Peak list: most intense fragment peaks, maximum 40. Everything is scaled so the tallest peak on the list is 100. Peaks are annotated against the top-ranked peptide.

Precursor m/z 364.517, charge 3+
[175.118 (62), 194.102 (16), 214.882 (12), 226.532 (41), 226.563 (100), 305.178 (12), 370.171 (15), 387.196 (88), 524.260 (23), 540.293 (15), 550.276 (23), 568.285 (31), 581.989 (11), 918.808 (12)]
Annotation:
y1: 175.118
y3: 387.196
y3^2: 194.102
y4: 524.260
b4: 568.285
y3-NH3: 370.171
b4-H2O: 550.276
a4: 540.293
Match: RFYTHPDR, 0.90
Calculated mass: 1090.5308 Da
Share of listed intensity explained: 59%
Source protein: Uncharacterized protein (CBS1_04960, A0ABX5QRW9)
Species: Fervidobacterium changbaicum
Observed mass: 1090.529 Da
Order not shown by the fragments: R1-T4, P6-D7

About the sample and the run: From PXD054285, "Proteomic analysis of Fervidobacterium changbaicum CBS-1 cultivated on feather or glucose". Sample organism: Fervidobacterium changbaicum. Experimental condition: strain: CBS-1; genome: CP026721. Peptides were generated by digestion with trypsin. Measurements were performed with Orbitrap Exploris 480 as the instrument.